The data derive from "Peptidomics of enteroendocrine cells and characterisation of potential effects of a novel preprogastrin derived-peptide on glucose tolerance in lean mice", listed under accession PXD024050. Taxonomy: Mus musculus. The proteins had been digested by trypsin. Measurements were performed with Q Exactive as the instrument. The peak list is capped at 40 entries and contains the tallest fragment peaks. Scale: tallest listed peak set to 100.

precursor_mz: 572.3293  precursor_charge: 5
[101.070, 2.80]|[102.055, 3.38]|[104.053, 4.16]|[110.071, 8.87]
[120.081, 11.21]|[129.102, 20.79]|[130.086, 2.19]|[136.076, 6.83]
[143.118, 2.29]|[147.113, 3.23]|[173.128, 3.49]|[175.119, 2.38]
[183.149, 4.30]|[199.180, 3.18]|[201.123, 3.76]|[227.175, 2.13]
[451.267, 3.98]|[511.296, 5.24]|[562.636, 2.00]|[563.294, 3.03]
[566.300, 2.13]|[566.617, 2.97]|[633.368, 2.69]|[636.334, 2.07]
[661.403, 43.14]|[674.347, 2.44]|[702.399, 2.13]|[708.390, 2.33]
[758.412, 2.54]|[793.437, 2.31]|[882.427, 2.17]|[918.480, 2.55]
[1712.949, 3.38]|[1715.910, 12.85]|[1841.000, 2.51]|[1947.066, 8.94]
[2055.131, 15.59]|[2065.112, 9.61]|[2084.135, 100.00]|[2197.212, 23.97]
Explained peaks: 2084.135: b19 | 661.403: y5 | 2197.212: b20 | 1947.066: b18 | 110.071: imm(H) | 136.076: imm(Y) | 511.296: b5 | 451.267: y3 | 201.123: LS internal | 173.128: LS-CO internal | 102.055: imm(E) | 199.180: LL-CO internal | 633.368: b12 2+ | 175.119: y1 | 227.175: LL internal
Hits:
* RGSPLLIGVRSEHKLSTDHIPILYR (fairly high)
Mods: none | Elemental formula: C128H213N39O35 | Calculated mass: 2856.6086 Da | Precursor mass error: +0.5 ppm | Bonds covered: 7 of 24 | Source protein: Glutamine--fructose-6-phosphate aminotransferase [isomerizing] 1 (Gfpt1, P47856) | Observed mass: 2856.610 Da